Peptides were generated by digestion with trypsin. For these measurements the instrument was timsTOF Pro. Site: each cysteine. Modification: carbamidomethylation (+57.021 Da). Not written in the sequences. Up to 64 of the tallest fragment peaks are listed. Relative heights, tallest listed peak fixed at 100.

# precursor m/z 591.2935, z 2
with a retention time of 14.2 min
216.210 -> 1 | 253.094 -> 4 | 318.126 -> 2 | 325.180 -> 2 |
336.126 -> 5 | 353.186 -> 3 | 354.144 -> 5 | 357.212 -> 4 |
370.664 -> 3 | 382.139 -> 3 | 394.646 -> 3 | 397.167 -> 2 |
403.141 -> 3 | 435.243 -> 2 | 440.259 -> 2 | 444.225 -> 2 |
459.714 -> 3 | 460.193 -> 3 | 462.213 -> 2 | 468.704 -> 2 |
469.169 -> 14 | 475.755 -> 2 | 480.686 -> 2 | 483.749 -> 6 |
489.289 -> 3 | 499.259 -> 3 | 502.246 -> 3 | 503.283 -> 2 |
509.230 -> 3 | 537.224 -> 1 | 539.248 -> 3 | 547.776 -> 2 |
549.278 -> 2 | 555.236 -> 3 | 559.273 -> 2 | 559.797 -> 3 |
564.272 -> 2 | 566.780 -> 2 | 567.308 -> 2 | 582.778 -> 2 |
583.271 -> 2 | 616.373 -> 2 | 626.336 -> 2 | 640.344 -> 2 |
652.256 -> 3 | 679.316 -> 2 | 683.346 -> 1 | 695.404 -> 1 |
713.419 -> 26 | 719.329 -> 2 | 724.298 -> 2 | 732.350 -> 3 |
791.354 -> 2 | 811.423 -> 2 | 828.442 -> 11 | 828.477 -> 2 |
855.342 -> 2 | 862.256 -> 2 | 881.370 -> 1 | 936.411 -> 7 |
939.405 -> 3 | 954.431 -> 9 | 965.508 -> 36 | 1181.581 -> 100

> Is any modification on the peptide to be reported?
Negative.

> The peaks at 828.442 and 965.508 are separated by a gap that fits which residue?
Measured gap 137.066 versus residue mass 137.059: a match to histidine (H).

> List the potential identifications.
SEHDPIEQVK
Est. probability: 99%
Could also be: none close

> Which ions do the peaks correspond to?
336.126 is b3-H2O, 354.144 is b3, 357.212 is y6^2, 382.139 is internal-EHD, 460.193 is b8-NH3^2, 468.704 is b8^2, 469.169 is b4, 503.283 is y4, 509.230 is b9-H2O^2, 547.776 is y9^2, 582.778 is precursor-NH3^2, 616.373 is y5, 679.316 is b6, 695.404 is y6-H2O, 713.419 is y6, 811.423 is y7-NH3, 828.442 is y7, 936.411 is b8, 965.508 is y8, 1181.581 is precursor